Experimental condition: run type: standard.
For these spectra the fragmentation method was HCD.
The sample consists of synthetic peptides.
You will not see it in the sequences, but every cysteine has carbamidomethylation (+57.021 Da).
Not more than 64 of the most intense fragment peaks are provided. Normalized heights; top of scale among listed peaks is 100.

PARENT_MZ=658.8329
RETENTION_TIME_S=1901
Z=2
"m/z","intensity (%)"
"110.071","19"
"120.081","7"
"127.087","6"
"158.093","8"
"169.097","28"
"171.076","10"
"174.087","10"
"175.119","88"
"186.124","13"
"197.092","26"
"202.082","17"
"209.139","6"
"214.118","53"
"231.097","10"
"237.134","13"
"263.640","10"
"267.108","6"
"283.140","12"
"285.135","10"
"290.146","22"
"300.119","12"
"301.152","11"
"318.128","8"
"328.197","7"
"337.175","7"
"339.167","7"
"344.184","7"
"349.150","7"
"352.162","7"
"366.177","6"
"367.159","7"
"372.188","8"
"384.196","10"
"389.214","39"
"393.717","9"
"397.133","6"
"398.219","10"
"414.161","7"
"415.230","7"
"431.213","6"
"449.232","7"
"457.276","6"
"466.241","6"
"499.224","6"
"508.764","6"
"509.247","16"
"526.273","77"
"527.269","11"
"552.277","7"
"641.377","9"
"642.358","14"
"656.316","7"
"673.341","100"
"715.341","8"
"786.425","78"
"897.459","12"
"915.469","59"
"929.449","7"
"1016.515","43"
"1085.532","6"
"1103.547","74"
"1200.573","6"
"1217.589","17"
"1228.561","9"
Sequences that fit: {"VNSTELFHVDR": "very strong"}
Molecular formula: C57H89N17O19; Theoretical neutral mass: 1315.6521 Da; Mass error: -0.6 ppm; Bonds covered: 10 of 10; Observed mass: 1315.651 Da
Peak identities: 110.07 [H immonium], 120.08 [F immonium], 158.09 [y1-NH3], 174.09 [int. NS-CO], 175.12 [y1], 186.12 [a2], 197.09 [b2-NH3], 202.08 [int. NS], 209.14 [int. HV-CO], 214.12 [b2], 231.10 [int. TE], 237.13 [int. HV], 283.14 [b3-H2O], 285.14 [int. FH], 290.15 [y2], 300.12 [int. STE-H2O], 301.15 [b3], 318.13 [int. STE], 337.18 [y5++], 344.18 [int. TEL], 352.16 [int. HVD], 372.19 [y3-NH3], 389.21 [y3], 393.72 [y6++], 398.22 [int. LFH], 431.21 [int. STEL], 449.23 [y7-H2O++], 508.76 [y8++], 509.25 [y4-NH3], 526.27 [y4], 552.28 [y9++], 656.32 [y5-NH3], 673.34 [y5], 786.43 [y6], 897.46 [y7-H2O], 915.47 [y7], 1016.52 [y8], 1085.53 [y9-H2O], 1103.55 [y9], 1200.57 [y10-NH3], 1217.59 [y10]